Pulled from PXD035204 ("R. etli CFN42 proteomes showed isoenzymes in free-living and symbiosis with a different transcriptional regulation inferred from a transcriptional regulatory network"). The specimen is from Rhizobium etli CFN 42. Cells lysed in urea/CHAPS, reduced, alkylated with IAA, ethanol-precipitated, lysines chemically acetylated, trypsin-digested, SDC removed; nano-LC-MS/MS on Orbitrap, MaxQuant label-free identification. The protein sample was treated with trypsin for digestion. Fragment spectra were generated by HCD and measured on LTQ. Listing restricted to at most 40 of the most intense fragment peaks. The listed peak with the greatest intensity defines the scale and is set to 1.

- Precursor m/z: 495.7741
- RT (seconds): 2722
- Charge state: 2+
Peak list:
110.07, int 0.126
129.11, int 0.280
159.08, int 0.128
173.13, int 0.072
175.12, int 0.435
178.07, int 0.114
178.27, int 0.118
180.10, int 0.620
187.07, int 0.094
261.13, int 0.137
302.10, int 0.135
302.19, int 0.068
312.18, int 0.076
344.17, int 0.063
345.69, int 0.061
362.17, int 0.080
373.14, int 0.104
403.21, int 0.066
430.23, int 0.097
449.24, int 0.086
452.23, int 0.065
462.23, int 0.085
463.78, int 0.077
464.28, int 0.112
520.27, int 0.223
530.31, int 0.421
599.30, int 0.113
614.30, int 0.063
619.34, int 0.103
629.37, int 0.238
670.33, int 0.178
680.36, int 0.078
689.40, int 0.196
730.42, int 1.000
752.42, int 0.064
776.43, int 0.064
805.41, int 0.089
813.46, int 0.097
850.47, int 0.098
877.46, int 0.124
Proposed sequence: IM[Oxidation]TVGQAVR [0.99]
Modified residues: oxidation on M2
Chemical formula: C41H75N13O13S
Calculated monoisotopic mass: 989.5328 Da
Intensity explained: 43%
Bonds covered: 5 of 8
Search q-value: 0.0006
Protein match: Hypothetical conserved protein (RHE_CH02340, Q2K7R6)
Protein positions: 200-208
Protein's organism: Rhizobium etli
Fragment ions:
ion	m/z
y7	730.42
y1	175.12
y5	530.31
y6	629.37
b2	261.13
y8	877.46
y8-CH4SO	813.46
y8-H2O^2	430.23
b3	362.17
precursor-CH4SO^2	463.78
b3-H2O	344.17